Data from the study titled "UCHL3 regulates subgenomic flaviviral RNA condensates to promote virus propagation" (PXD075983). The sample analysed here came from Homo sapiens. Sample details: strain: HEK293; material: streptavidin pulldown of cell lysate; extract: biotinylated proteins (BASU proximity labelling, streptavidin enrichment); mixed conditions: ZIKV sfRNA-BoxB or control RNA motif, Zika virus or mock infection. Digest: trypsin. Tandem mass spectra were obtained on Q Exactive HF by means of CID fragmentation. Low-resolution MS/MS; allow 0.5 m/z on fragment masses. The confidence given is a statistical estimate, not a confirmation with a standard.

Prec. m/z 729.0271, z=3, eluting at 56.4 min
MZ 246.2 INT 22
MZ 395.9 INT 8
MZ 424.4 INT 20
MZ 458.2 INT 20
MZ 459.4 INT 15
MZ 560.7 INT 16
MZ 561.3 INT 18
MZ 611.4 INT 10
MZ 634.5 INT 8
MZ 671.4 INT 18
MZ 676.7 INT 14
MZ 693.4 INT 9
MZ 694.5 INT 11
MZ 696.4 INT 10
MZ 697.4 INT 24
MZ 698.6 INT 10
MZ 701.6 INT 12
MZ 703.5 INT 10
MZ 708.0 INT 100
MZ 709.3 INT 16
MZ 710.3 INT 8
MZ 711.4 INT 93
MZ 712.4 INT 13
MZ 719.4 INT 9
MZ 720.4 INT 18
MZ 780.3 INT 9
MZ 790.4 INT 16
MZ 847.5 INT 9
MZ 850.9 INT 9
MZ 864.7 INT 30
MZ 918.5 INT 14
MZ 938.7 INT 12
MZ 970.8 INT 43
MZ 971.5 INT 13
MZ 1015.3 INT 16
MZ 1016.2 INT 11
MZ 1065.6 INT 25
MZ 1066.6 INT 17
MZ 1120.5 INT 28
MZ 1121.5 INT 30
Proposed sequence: [TMTpro]-AETLAGAM[Oxidation]PNEAGGHPDAR
Assignment confidence: very strong
Molecular formula: C84[13C]7H146N26[15N]2O32S
Monoisotopic mass: 2184.0554 Da
Mass error: +1.9 ppm
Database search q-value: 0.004
From protein: FH1/FH2 domain-containing protein 1 (FHOD1, Q9Y613)
Location: 463-481
Species: Homo sapiens
Measured neutral mass: 2184.059 Da
Annotation:
MZ 246.2 INT 22 (y(2))
MZ 395.9 INT 8 (?)
MZ 424.4 INT 20 (?)
MZ 458.2 INT 20 (y(4))
MZ 459.4 INT 15 (?)
MZ 560.7 INT 16 (y(11)²⁺)
MZ 561.3 INT 18 (?)
MZ 611.4 INT 10 (?)
MZ 634.5 INT 8 (y(12)²⁺)
MZ 671.4 INT 18 (?)
MZ 676.7 INT 14 (?)
MZ 693.4 INT 9 (?)
MZ 694.5 INT 11 (b(11)-H2O²⁺)
MZ 696.4 INT 10 (?)
MZ 697.4 INT 24 (?)
MZ 698.6 INT 10 (?)
MZ 701.6 INT 12 (?)
MZ 703.5 INT 10 (b(11)²⁺)
MZ 708.0 INT 100 (?)
MZ 709.3 INT 16 (y(7))
MZ 710.3 INT 8 (y(7) M+1)
MZ 711.4 INT 93 (?)
MZ 712.4 INT 13 (?)
MZ 719.4 INT 9 (b(4))
MZ 720.4 INT 18 (?)
MZ 780.3 INT 9 (y(8))
MZ 790.4 INT 16 (b(5) or y(16)²⁺)
MZ 847.5 INT 9 (b(6))
MZ 850.9 INT 9 (?)
MZ 864.7 INT 30 (b(15)²⁺)
MZ 918.5 INT 14 (b(7))
MZ 938.7 INT 12 (?)
MZ 970.8 INT 43 (b(17)²⁺)
MZ 971.5 INT 13 (?)
MZ 1015.3 INT 16 (?)
MZ 1016.2 INT 11 (?)
MZ 1065.6 INT 25 (b(8))
MZ 1066.6 INT 17 (b(8) M+1)
MZ 1120.5 INT 28 (y(11))
MZ 1121.5 INT 30 (?)